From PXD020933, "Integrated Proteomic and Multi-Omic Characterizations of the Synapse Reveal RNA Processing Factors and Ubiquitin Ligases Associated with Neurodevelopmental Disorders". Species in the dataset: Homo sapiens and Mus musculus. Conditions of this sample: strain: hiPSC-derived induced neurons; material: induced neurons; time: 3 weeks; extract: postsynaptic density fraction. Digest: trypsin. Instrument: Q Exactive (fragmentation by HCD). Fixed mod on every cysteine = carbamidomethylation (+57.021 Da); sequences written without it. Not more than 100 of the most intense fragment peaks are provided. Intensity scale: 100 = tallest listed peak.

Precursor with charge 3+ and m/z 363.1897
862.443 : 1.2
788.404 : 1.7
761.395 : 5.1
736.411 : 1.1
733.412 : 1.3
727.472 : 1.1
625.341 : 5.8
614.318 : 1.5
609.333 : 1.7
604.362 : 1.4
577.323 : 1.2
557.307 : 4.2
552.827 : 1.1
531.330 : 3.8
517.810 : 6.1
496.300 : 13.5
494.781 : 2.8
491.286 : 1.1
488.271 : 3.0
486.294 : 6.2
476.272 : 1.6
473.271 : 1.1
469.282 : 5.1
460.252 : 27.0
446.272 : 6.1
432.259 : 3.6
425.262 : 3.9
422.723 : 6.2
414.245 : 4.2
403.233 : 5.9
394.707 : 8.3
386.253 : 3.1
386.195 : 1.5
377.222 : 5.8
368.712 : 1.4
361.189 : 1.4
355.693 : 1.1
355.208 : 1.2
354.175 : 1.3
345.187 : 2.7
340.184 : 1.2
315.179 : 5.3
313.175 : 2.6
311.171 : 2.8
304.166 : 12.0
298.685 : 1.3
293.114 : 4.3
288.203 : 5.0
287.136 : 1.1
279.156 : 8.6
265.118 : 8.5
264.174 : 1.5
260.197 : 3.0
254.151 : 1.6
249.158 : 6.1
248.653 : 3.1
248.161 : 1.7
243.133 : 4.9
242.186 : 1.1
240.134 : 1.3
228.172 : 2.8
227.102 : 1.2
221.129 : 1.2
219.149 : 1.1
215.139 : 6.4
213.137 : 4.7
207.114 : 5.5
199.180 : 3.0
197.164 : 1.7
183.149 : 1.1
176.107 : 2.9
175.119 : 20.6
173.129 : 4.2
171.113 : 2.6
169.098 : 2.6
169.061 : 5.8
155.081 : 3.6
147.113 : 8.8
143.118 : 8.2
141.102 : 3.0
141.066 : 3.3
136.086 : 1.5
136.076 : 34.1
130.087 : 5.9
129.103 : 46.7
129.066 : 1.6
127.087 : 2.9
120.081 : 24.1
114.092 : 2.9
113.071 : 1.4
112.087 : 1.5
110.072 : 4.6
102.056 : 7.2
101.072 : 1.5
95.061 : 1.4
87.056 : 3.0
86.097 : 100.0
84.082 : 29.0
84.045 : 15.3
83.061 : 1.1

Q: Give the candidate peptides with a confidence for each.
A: {"EGIYEAHIR": 0.99}

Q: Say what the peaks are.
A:
175.12	y1
288.20	y2
425.26	y3
213.14	y3++
496.30	y4
248.65	y4++
625.34	y5
313.18	y5++
788.40	y6
394.71	y6++
304.17	y5-H2O++
386.20	y6-NH3++
169.06	b2-H2O
102.06	a1
84.05	imm(E-H2O)
86.10	imm(L/I)
110.07	imm(H)
112.09	imm(R-NH3)
136.08	imm(Y)
Probable second peptide in the scan: VKVFGPGVER [z=3] - b2 228.17, y3 403.23, y4 460.25, b5 531.33, y5 557.31, y7 761.40